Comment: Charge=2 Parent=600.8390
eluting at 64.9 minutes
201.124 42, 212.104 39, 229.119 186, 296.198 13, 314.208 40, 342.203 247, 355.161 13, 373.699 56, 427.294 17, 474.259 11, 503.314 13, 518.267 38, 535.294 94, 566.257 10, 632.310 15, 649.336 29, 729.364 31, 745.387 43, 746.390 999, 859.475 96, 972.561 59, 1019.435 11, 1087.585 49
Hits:
- IDIIPNPQER(+6) (prob. 0.99)
Molecular formula: C46[13C]6H87N15O17
Bond coverage: 6 of 9
Neutral mass: 1199.663 Da
Peaks accounted for: 535.294: y4; 649.336: y5 +N; 746.390: y6 +P; 373.699: y6++; 859.475: y7 +I; 972.561: y8 +I; 1087.585: y9 +D; 229.119: b2 +ID; 342.203: b3 +I; 518.267: y4-NH3; 632.310: y5-NH3; 729.364: y6-NH3; 201.124: a2; 314.208: a3; 212.104: internal-PN; 355.161: internal-PQE; 566.257: internal-PNPQE

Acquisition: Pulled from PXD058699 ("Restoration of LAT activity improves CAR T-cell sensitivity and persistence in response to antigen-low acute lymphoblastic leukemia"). The analysed material came from Homo sapiens. The proteins underwent trypsin digestion. Instrument = Q Exactive HF-X; fragmentation = HCD.